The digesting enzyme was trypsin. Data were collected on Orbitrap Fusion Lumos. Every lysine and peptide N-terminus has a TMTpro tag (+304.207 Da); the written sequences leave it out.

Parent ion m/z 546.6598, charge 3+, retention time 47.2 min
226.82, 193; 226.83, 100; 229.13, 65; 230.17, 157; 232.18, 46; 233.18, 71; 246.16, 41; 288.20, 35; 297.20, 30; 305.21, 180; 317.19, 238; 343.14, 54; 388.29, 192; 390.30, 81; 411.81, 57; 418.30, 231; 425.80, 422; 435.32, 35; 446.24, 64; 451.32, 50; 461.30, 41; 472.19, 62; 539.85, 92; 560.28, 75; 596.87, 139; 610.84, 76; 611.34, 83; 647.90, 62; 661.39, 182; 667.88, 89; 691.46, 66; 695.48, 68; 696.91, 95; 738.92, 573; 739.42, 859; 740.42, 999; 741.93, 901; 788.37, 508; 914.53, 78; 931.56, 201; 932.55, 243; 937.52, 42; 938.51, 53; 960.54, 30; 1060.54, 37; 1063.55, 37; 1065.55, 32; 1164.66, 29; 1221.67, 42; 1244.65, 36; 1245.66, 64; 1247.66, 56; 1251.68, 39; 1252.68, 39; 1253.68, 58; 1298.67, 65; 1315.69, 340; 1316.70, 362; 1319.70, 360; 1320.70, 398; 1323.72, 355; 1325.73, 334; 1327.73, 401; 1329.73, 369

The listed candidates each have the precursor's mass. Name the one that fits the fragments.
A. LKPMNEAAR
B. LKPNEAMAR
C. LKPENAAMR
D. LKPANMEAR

Choose A, LKPMNEAAR. How many b and y ions does each candidate match? 12 for A, 6 for B, 4 for C and 6 for D.

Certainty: 0.99
Fragment matches: 229.13 is y2-NH3 | 246.16 is y2 | 305.21 is whole tag | 317.19 is y3 | 343.14 is internal PMN | 390.30 is a1 | 418.30 is b1 | 425.80 is b2²⁺ | 446.24 is y4 | 472.19 is internal PMNE | 539.85 is b4²⁺ | 560.28 is y5 | 596.87 is b5²⁺ | 610.84 is y8²⁺ | 611.34 is y8²⁺+i | 661.39 is b6²⁺ | 696.91 is b7²⁺ | 788.37 is y7